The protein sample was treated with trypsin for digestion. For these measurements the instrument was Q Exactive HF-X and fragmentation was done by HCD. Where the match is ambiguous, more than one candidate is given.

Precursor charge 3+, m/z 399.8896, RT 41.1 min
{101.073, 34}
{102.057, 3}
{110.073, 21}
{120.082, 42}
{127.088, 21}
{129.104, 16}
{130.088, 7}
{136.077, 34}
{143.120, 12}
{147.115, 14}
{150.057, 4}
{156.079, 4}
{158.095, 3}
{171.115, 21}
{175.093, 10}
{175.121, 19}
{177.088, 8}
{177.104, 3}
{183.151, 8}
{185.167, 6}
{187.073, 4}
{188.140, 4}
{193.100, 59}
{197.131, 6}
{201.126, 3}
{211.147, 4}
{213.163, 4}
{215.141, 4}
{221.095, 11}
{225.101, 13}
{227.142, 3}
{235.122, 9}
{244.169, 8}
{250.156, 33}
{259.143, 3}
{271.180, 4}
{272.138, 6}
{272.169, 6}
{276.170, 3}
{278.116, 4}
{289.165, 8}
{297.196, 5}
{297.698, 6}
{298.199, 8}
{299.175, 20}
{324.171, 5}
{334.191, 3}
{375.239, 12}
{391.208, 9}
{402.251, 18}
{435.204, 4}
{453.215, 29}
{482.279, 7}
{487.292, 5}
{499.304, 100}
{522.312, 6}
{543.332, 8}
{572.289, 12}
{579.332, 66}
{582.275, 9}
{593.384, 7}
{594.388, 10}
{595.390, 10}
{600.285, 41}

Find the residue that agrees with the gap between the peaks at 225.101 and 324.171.
Peak-to-peak difference 99.070; matches valine (V), residue mass 99.068.

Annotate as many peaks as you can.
{"175.121": "y1", "289.165": "y2", "402.251": "y3", "499.304": "y4", "250.156": "y4^2", "225.101": "b2", "324.171": "b3", "453.215": "b4", "600.285": "b5", "158.095": "y1-17", "272.138": "y2-17", "482.279": "y4-17", "435.204": "b4-18", "582.275": "b5-18", "572.289": "a5", "183.151": "int. PL-28", "197.131": "int. VP", "211.147": "int. PL", "102.057": "E immonium", "110.073": "H immonium", "120.082": "F immonium"}

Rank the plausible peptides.
#1 HSVEFVPLNR: 99%
Further peaks fit a co-eluting peptide: GYGFVTR/2 at m/z 400.21, with b2 221.095, y2 276.170, b3 278.116, y3 375.239, y4 522.312, y5 579.332